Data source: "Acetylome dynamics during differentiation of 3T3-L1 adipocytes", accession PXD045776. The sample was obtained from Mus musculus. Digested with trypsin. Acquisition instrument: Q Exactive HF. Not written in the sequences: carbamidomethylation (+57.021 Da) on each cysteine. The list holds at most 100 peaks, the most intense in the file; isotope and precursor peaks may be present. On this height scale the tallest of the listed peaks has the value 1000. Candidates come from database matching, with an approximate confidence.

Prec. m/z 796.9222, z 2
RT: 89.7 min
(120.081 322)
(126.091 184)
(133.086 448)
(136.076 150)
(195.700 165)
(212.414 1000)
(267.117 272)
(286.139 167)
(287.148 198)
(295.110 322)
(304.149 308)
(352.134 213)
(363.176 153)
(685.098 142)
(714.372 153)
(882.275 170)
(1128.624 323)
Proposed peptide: M(ox)FGIDK(ac)DAIVQAVK
Estimated confidence: 50%
Alternatives: M(ox)FGIDKDAIVQAVK(ac) (10%)
Too few site-determining ions to place the modification firmly.
Peak assignments under the best match:
y10	1128.624
imm. F	120.081
b2	295.110
a2	267.117
b3	352.134
imm. K(ac)-NH3	126.091
GID internal	286.139